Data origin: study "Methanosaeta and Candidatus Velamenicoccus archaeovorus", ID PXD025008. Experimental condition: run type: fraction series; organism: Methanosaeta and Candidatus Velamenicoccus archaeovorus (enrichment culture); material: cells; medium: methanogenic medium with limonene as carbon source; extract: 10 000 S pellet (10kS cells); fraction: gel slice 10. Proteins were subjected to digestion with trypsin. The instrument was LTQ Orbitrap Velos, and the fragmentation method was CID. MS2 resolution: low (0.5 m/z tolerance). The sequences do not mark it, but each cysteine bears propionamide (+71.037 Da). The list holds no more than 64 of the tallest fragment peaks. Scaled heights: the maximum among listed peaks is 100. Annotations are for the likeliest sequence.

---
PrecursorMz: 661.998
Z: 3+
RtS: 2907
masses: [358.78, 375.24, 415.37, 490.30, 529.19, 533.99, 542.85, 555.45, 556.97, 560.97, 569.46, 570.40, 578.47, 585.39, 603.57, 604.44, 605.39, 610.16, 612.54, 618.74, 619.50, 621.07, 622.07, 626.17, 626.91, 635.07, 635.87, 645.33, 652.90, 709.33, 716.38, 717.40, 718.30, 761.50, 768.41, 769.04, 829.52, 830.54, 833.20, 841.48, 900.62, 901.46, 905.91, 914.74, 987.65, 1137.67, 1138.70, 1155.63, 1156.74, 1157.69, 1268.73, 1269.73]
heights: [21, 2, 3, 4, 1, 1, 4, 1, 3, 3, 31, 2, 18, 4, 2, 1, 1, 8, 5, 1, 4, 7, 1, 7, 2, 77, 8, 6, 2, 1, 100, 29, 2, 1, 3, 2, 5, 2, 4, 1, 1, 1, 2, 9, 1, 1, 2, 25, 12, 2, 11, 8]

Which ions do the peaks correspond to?
490.30 -> y4, 716.38 -> y6, 358.78 -> y6^2, 829.52 -> y7, 415.37 -> y7^2, 612.54 -> y11^2, 768.41 -> y14^2, 833.20 -> y15^2, 914.74 -> y16^2, 610.16 -> y16^3, 542.85 -> b10^2, 1155.63 -> b11, 578.47 -> b11^2, 1268.73 -> b12, 635.07 -> b12^2, 645.33 -> b6-17, 1138.70 -> b11-17, 569.46 -> b11-18^2, 717.40 -> y6+i, 830.54 -> y7+i, 1156.74 -> b11+i, 1269.73 -> b12+i

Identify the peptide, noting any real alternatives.
1. GVYENVVHVSAIPEDAER	99%

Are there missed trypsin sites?
None present.

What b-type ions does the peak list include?
b10, b11 and b12.

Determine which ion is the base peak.
Identity of m/z 716.38: y6 - the last 6 residues (PEDAER), charge 1+.

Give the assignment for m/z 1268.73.
m/z 1268.73 is b12: the first 12 residues (GVYENVVHVSAI), charge 1+.